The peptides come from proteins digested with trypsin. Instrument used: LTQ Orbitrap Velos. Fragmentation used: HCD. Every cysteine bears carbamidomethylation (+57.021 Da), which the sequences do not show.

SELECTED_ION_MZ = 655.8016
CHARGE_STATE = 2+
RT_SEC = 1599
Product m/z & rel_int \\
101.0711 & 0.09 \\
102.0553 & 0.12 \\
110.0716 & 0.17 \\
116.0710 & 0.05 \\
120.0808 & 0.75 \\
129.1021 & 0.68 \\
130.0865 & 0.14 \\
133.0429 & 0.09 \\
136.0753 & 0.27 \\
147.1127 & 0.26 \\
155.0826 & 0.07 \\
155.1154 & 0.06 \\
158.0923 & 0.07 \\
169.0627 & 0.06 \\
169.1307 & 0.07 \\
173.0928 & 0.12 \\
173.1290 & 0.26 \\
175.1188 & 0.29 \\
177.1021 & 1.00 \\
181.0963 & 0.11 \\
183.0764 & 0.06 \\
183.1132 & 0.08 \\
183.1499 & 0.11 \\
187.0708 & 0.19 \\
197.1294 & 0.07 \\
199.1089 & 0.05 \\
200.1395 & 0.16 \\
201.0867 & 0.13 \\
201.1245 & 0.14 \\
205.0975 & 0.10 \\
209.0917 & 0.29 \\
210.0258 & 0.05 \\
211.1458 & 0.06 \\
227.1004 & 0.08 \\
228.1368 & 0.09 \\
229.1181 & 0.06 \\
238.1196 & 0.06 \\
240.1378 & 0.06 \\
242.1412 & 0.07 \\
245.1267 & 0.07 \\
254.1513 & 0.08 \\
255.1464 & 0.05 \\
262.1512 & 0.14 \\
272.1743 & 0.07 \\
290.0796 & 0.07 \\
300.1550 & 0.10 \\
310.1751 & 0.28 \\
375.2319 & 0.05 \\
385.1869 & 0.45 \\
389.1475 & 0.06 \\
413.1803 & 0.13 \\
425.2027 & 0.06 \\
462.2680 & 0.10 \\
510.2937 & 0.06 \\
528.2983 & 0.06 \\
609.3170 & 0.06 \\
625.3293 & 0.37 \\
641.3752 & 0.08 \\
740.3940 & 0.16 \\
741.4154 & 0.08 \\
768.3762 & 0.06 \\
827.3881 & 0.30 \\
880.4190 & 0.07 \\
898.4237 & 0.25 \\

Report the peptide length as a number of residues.
12 residues.

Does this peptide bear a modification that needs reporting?
Yes (cyclisation to pyroglutamate on the N-terminus).

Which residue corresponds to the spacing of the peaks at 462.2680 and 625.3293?
The distance between the peaks is 163.0613, which fits the residue mass of tyrosine (Y), 163.0633.

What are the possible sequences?
(pyro)-QPGFASDYSISR
Match confidence: 99%
Runners-up: none

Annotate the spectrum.
101.0711	imm(Q)
120.0808	imm(F)
136.0753	imm(Y)
158.0923	y1-NH3
175.1188	y1
181.0963	a2
209.0917	b2
238.1196	a3
245.1267	y2-NH3
262.1512	y2
375.2319	y3
385.1869	a4
413.1803	b4
462.2680	y4
625.3293	y5
827.3881	y7
880.4190	y8-H2O
898.4237	y8

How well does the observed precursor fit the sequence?
Calculation gives m/z 655.8042, hence an error of -4.0 ppm.